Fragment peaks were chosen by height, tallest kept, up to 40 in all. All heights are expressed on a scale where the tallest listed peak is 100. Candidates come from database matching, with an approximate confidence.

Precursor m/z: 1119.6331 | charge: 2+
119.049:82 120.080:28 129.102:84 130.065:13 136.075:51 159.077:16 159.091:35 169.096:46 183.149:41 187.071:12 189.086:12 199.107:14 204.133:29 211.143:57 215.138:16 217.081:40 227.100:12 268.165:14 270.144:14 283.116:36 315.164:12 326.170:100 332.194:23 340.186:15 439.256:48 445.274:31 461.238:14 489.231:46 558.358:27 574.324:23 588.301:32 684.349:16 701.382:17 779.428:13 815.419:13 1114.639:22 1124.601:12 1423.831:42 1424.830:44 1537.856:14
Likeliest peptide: LPLDYVNPLVNELSILLQGK - 90%
Chemical formula: C104H172N24O30; Theoretical neutral mass: 2237.2671 Da; Intensity explained: 59%; Bond coverage: 9 of 19; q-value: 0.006; Neutral mass: 2237.252 Da; Stretches of unproven order: L1-P2, L3-D4, Y5-V6, P8-V10, N11-I15, G19-K20
Peak identities: 129.102 y_1-H2O+, 136.075 imm. Y, 183.149 a_2+, 204.133 y_2+, 211.143 b_2+, 315.164 y_3-NH3+, 326.170 int. PLD, 332.194 y_3+, 439.256 b_4+, 445.274 y_4+, 489.231 int. PLDY, 558.358 y_5+, 588.301 int. PLDYV, 701.382 b_6+, 815.419 b_7+, 1114.639 y_10+, 1423.831 y_13+, 1424.830 y_13+ isotope

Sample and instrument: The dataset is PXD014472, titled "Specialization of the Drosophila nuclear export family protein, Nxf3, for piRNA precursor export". The sample originates from Drosophila melanogaster. Recorded for this sample: strain: w1118; material: ovary; genotype: wild type (control); time: 3-5 days old; treatment: Nxf3 immunoprecipitation; extract: anti-Nxf3 immunoprecipitate, on-bead trypsin digest. Enzymatic digestion was performed using trypsin. Spectra from Q Exactive HF, fragmentation method HCD.